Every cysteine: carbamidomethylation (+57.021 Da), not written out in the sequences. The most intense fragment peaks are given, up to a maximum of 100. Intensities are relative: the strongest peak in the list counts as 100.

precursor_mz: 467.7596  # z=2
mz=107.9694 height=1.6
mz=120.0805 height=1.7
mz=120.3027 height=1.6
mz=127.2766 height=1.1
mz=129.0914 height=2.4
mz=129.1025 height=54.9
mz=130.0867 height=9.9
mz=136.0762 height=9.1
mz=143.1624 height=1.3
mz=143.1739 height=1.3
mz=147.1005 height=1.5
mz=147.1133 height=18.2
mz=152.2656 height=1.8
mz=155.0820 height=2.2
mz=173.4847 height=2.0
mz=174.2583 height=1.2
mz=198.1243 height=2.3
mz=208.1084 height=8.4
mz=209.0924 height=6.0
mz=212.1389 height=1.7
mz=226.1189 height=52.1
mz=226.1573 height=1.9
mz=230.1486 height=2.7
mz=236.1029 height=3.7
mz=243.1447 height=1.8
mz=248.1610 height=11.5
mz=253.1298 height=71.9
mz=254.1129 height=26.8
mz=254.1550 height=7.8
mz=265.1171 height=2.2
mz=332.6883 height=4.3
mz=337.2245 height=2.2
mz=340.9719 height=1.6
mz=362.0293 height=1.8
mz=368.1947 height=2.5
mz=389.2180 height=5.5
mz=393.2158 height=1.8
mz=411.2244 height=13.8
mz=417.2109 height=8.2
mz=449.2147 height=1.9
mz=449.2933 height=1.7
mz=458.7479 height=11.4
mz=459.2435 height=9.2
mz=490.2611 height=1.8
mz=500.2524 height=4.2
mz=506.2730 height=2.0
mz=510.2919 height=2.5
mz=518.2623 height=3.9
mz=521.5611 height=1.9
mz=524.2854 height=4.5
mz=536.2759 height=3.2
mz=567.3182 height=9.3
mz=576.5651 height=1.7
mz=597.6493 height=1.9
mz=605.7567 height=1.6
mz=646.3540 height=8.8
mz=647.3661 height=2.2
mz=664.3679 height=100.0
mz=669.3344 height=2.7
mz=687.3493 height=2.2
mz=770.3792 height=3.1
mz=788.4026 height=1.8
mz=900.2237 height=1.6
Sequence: NRPGVYTK 99%
Modifications: none
Elemental formula: C41H67N13O12
Precursor mass error: +1.5 ppm
Intensity explained: 53%
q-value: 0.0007
Stretches of unproven order: N1-R2
Marked peaks: y1-H2O at 129.1025, y1-NH3 at 130.0867, imm(Y) at 136.0762, y1 at 147.1133, int PG at 155.0820, y2-H2O at 230.1486, y2 at 248.1610, int YT at 265.1171, y6(2+) at 332.6883, y3-H2O at 393.2158, y3 at 411.2244, int PGVY at 417.2109, precursor-H2O(2+) at 458.7479, precursor-NH3(2+) at 459.2435, y4 at 510.2919, int PGVYT at 518.2623, y5 at 567.3182, y6-H2O at 646.3540, y6 at 664.3679, b6 at 687.3493, b7 at 788.4026

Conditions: The digesting enzyme was trypsin. Instrument and fragmentation method: Orbitrap Fusion, HCD.